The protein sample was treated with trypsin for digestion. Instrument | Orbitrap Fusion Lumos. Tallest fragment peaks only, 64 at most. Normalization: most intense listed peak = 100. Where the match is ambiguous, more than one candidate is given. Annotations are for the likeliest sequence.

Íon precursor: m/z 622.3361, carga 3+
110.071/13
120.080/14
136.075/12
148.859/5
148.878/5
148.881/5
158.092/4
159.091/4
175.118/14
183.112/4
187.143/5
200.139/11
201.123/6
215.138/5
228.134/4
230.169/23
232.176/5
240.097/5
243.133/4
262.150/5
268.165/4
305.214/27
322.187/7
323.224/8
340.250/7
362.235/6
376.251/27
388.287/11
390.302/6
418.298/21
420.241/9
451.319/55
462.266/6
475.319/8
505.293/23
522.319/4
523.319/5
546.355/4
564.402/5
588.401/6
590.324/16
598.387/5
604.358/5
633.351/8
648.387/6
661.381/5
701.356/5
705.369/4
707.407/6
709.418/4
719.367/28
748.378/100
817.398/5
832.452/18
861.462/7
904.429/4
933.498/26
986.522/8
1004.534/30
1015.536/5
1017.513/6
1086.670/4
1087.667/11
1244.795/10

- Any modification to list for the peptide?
  Yes, specifically a TMTpro tag on the N-terminus.

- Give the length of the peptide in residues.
  14 residues.

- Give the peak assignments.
  748.378 is b4+, 1004.534 is y9+, 719.367 is y6+, 376.251 is b1+, 305.214 is intact tag, 933.498 is y8+, 505.293 is b2+, 832.452 is y7+, 590.324 is y5+, 175.118 is y1+, 986.522 is y9-H2O+, 633.351 is b3+, 861.462 is b5+, 462.266 is y4+, 201.123 is internal SI, 262.150 is y2+, 187.143 is internal TL-CO, 215.138 is internal TL, 701.356 is y6-H2O+, 1015.536 is b7-H2O+, 158.092 is y1-NH3+, 243.133 is internal LE, 183.112 is internal SI-H2O

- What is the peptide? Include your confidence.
  (+304.21)-AEQDIATLEQSISR, probability 99%

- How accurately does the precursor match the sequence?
  Calculation gives m/z 622.3360, hence an error of +0.1 ppm.

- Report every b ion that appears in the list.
  b1, b2, b3, b4 and b5.

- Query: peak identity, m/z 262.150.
  That's y2+ at m/z 262.150, in other words the last 2 residues (SR), charge 1+.

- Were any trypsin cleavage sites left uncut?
  No.